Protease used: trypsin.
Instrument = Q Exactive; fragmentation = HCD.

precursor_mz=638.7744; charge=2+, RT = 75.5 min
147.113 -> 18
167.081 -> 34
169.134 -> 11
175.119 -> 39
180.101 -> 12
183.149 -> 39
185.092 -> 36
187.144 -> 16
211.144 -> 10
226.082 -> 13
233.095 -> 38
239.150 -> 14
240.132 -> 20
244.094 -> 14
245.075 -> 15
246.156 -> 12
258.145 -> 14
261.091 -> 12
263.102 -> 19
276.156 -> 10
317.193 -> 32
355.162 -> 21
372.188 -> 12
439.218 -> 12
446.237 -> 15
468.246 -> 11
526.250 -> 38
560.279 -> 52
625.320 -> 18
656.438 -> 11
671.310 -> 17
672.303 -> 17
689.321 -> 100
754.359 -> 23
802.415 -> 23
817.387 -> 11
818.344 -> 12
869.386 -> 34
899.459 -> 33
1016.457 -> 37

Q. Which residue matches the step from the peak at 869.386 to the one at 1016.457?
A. With a residue mass of 147.068, phenylalanine (F) matches the gap of 147.071.

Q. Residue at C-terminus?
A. Lysine, symbol K.

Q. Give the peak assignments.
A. 147.113 [y1 +K] | 276.156 [y2 +E] | 439.218 [y3 +Y] | 526.250 [y4 +S] | 625.320 [y5 +V] | 754.359 [y6 +E] | 869.386 [y7 +D] | 1016.457 [y8 +F] | 261.091 [b2 +EM] | 258.145 [y2-H2O] | 233.095 [a2]

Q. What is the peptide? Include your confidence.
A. EMFDEVSYEK
Posterior probability: 99%
Looks chimeric with: QKDIFAMDDKSENEPIENEAAR, charge 4, m/z 638.30; its peaks: 175.119 [y1] | 246.156 [y2] | 317.193 [y3] | 372.188 [b3] | 446.237 [y4] | 560.279 [y5] | 689.321 [y6] | 899.459 [y8]